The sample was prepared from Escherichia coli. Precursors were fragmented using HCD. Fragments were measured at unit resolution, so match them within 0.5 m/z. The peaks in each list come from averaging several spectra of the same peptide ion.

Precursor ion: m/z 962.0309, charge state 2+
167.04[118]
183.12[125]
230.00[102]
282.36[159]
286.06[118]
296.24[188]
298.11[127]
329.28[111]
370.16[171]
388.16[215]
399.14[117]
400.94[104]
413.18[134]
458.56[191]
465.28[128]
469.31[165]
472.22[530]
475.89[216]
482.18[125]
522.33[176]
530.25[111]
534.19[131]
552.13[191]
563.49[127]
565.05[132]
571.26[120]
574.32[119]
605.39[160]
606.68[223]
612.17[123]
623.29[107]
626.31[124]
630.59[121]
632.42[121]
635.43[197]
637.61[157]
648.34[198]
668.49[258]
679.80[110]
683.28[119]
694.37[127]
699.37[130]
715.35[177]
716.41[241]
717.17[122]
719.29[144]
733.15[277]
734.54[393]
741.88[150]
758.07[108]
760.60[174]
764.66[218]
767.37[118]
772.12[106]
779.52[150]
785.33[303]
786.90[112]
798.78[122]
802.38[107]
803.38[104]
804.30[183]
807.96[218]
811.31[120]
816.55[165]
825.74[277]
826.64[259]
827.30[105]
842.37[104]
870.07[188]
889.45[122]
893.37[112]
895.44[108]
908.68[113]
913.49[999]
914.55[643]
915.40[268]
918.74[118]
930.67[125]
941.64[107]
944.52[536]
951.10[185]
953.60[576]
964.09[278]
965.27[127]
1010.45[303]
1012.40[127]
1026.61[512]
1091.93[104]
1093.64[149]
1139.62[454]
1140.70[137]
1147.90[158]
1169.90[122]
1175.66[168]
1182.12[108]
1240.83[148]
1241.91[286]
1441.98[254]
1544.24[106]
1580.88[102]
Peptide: QGSPLSLTLIPESKPGNGK - near certain
Elemental formula: C84H143N23O28; Calculated mass: 1922.0473 Da; Intensity explained: 23%; Bond coverage: 7 of 18; Protein's organism: Escherichia coli; Residues whose order the peaks leave open: Q1-P4, L5-L7, E12-K14, P15-K19
Fragment annotation: 472.22 (y5), 816.55 (y8), 913.49 (y9), 1026.61 (y10), 1139.62 (y11), 370.16 (b4), 683.28 (b7), 1010.45 (b10), 895.44 (y9-H2O), 465.28 (b5-H2O), 767.37 (b8-NH3), 914.55 (y9 isotope), 1140.70 (y11 isotope)